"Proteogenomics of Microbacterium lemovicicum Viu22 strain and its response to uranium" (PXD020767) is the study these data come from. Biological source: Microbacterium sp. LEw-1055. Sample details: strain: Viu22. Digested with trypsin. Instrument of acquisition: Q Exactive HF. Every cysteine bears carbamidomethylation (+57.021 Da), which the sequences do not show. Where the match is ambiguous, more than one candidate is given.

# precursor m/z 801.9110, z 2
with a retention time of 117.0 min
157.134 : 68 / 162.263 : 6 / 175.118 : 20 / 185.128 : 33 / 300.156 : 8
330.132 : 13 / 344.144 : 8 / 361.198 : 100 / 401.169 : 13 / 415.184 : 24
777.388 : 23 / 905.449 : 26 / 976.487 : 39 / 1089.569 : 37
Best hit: ALDDVLAQSLTDWR, 99%
Modified residues: none | Formula: C70H111N19O24 | Intensity explained: 95% | Cleavages seen: 9 of 13 | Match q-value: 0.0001 | Precursor neutral mass: 1601.807 Da
Peak identities: 361.20 [y2], 157.13 [a2], 976.49 [y8], 1089.57 [y9], 185.13 [b2], 905.45 [y7], 415.18 [b4], 777.39 [y6], 175.12 [y1], 330.13 [int DDV], 344.14 [int LDD], 300.16 [b3]